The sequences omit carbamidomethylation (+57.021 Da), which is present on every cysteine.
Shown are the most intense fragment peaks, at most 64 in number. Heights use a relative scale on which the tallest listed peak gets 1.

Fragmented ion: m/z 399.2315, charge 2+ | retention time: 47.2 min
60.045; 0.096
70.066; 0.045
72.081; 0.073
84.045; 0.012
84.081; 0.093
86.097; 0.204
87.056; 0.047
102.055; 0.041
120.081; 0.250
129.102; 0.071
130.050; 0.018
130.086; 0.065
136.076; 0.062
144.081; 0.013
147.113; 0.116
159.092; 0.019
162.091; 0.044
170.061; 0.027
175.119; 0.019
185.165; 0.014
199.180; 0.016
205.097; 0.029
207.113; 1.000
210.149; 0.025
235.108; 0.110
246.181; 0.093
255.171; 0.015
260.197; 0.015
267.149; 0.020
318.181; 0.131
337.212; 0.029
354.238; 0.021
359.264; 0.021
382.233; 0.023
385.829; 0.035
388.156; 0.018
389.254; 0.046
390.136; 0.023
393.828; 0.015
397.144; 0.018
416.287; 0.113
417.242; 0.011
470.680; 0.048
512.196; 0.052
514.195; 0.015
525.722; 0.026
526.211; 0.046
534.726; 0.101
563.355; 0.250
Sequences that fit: {"SFFGLVK": "firm"}
Modified residues: none
Calculated monoisotopic mass: 796.4483 Da
Error: +0.2 ppm
Explained intensity: 74%
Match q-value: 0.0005
Measured neutral mass: 796.448 Da
Order not fixed by the main ion series: S1-F2
Peak identities:
60.045 a1
72.081 immonium V
84.081 immonium K-NH3
86.097 immonium L/I
120.081 immonium F
129.102 y1-H2O
130.086 y1-NH3
147.113 y1
205.097 int. FG
207.113 a2
235.108 b2
246.181 y2
318.181 int. FGL
359.264 y3
416.287 y4
563.355 y5

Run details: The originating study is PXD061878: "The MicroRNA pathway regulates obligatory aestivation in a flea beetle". Organism: Psylliodes chrysocephalus. Peptides were generated by digestion with trypsin. The measurements used Q Exactive as the mass spectrometer and HCD for fragmentation.